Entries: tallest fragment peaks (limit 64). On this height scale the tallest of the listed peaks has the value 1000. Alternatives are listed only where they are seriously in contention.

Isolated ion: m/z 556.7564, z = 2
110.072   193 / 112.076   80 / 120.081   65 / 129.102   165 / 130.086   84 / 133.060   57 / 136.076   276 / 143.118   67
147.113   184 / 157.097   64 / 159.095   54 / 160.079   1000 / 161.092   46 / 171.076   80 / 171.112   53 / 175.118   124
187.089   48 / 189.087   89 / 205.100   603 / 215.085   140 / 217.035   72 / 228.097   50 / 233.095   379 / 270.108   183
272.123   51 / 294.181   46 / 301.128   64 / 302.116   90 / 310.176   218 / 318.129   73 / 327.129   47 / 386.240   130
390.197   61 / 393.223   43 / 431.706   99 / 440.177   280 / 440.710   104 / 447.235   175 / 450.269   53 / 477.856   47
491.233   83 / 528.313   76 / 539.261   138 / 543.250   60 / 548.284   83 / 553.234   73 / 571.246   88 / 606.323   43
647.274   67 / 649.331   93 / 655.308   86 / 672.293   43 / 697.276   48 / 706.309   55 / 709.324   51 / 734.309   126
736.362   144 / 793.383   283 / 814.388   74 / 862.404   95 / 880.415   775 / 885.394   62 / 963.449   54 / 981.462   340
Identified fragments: 147.113 (y1), 310.176 (y2), 447.235 (y3), 548.284 (y4), 649.331 (y5), 736.362 (y6), 793.383 (y7), 880.415 (y8), 440.710 (y8++), 981.462 (y9), 491.233 (y9++), 233.095 (b2), 129.102 (y1-H2O), 130.086 (y1-NH3), 862.404 (y8-H2O), 431.706 (y8-H2O++), 963.449 (y9-H2O), 215.085 (b2-H2O), 302.116 (b3-H2O), 205.100 (a2), 161.092 (internal-TS-CO), 171.076 (internal-TS-H2O), 189.087 (internal-TS), 301.128 (internal-HY), 110.072 (immonium H), 136.076 (immonium Y)
Best hit: MTSGSTTHYK, 99%
PTMs: none; Chemical formula: C46H73N13O17S; Precursor error: +1.3 ppm; Intensity explained: 56%; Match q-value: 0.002; From protein: ADP/ATP translocase (A0A0F7SX68); Protein's organism: Phaffia rhodozyma; Observed mass: 1111.498 Da; Residues the ladder does not order: none

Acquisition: Organism(s): Phaffia rhodozyma. Sample conditions: strain: CBS 6938; genotype: wild type; material: cells; time: 12 h culture; extract: K-ε-GG ubiquitin remnant peptide enrichment. Proteins were proteolysed with trypsin. Mass spectrometer: Q Exactive HF-X. Fragmentation method: HCD.